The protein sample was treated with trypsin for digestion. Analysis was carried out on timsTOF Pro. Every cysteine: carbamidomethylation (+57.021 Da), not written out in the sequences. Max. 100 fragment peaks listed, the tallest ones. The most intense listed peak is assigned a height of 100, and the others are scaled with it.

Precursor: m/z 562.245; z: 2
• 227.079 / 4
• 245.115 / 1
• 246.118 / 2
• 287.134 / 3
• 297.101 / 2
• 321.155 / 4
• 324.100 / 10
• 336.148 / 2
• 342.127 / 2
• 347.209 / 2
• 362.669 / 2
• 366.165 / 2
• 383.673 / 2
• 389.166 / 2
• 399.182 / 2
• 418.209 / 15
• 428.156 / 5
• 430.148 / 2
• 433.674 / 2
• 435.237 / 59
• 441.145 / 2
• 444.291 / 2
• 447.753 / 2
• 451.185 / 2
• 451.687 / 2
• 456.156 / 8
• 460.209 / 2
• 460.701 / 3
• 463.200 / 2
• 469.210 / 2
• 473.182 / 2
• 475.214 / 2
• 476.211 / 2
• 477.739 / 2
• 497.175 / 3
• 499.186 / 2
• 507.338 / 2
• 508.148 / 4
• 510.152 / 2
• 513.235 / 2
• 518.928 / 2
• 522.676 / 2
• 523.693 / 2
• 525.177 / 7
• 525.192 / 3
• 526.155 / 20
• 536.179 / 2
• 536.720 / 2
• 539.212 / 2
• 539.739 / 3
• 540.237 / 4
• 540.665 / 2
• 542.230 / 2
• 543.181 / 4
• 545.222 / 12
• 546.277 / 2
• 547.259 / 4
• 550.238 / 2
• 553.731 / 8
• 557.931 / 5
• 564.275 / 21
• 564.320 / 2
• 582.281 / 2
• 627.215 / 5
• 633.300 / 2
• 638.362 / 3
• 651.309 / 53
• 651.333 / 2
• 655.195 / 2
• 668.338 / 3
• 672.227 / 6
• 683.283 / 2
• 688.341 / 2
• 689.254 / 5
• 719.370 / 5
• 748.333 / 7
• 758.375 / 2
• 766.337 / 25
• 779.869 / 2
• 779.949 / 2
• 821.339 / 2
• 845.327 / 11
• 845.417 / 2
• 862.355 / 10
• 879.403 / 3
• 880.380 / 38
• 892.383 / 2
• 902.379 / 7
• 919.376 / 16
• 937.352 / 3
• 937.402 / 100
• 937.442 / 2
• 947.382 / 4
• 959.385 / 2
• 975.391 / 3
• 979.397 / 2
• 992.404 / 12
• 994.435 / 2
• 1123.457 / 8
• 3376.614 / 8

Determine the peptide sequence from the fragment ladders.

The precursor m/z of 562.245 at charge 2+ translates to a neutral mass of 1122.475 Da.

y series read C-terminus first; origin at water plus a proton (19.018):
y(n) 435.237: +416.219 = a gap (residues unknown)
y(n) 564.275: +129.038 = E
y(n) 651.309: +87.034 = S
y(n) 766.337: +115.028 = D
y(n) 880.380: +114.043 = N
y(n) 937.402: +57.022 = G
The whole peptide (MH+) lies 186.08 above the last y ion, matching W

The b-ion series, read from the N-terminus, with a start of 1.007 (one proton):
b(n) 473.182: +472.175 = a gap (residues unknown)
b(n) 689.254: +216.072 = a gap consistent with D + T, or E + S
Final b -> MH+ less water: 416.22 = a gap (residues unknown)

Combined: WGNDSE{416.219}. These steps give only the mass of each gap.

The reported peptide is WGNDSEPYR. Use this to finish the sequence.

- PYR: calculated 416.217, observed 416.219
Total: 1122.473 Da calculated, 1122.475 Da from the precursor.

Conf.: 0.99
Fragment matches: 321.155 [y2-NH3], 383.673 [y6²⁺], 418.209 [y3-NH3], 435.237 [y3], 456.156 [b4-NH3], 469.210 [y8²⁺], 473.182 [b4], 543.181 [b5-NH3], 547.259 [y4-NH3], 553.731 [precursor-NH3²⁺], 564.275 [y4], 633.300 [y5-H2O], 651.309 [y5], 672.227 [b6-NH3], 689.254 [b6], 748.333 [y6-H2O], 766.337 [y6], 880.380 [y7], 937.402 [y8]